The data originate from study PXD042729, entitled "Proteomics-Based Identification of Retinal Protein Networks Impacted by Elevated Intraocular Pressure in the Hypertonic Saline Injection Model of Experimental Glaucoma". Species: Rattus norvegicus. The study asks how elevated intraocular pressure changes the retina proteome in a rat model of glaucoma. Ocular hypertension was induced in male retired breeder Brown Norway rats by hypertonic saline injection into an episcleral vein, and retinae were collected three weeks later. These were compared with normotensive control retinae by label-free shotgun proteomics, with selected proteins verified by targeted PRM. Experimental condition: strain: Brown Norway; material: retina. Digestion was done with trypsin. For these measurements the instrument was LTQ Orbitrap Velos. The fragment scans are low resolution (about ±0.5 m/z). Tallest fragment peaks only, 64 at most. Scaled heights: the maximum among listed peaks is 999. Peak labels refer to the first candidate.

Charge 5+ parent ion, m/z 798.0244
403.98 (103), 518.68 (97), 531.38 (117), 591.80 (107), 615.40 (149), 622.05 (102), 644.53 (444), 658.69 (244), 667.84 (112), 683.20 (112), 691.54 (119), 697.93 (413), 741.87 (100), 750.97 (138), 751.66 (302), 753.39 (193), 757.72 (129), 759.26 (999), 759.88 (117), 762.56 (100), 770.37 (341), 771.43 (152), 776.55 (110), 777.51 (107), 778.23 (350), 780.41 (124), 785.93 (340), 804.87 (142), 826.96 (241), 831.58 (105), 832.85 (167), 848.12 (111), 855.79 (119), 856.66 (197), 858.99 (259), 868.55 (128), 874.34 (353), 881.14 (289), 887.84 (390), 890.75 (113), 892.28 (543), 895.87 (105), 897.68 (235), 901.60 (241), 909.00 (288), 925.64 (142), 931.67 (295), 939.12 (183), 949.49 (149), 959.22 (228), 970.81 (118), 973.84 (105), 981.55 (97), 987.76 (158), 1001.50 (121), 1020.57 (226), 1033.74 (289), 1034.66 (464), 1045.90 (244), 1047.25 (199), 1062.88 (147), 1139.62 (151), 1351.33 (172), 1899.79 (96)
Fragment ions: 531.38 = y4, 644.53 = y5, 776.55 = y15^2+, 856.66 = y16^2+, 892.28 = y17^2+, 949.49 = y18^2+, 1062.88 = y20^2+, 931.67 = b17^2+, 1045.90 = b19^2+, 759.26 = b21^3+, 874.34 = b24^3+
Sequence: SLLGKDVLFLKDC[Carbamidomethyl]VGSEVENAC[Carbamidomethyl]ANPAAGTVILLENLR [90%]
Chemical formula: C173H289N47O56S2 | Intensity explained: 27% | Taxon: Rattus norvegicus | Precursor neutral mass: 3985.086 Da | Stretches of unproven order: S1-E17, V18-E19, A23-N24, P25-L32, E34-R37